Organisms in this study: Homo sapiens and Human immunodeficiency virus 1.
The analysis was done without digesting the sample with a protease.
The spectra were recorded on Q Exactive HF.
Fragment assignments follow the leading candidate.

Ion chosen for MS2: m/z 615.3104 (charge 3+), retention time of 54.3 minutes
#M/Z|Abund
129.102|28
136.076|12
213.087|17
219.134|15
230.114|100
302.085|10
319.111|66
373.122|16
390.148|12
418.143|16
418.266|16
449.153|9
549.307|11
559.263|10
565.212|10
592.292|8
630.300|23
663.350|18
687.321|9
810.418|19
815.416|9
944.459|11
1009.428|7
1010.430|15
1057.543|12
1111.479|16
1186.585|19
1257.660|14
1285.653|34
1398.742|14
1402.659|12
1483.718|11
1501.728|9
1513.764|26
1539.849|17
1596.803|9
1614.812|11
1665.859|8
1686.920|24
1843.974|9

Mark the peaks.
y2 +PN: 230.114
b4: 559.263
b5 +A: 630.300
b6 +G: 687.321
b7 +K: 815.416
b8 +E: 944.459
b9 +L: 1057.543
b10 +E: 1186.585
b11 +V: 1285.653
b12 +I: 1398.742
b13 +D: 1513.764
b14 +T: 1614.812
y2-NH3: 213.087
b14-H2O: 1596.803
a11: 1257.660

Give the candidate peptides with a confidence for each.
SREWAGKELEVIDTPN
Assignment confidence: 0.99
Alternatives: none

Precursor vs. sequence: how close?
The error is -1.0 ppm relative to the theoretical m/z of 615.3110.

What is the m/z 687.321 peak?
The annotation at m/z 687.321 is b6, which stands for the first 6 residues (SREWAG), charge 1+.

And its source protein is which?
GTPase IMAP family member 6 (GIMAP6, Q6P9H5, Homo sapiens), residues 83 to 98.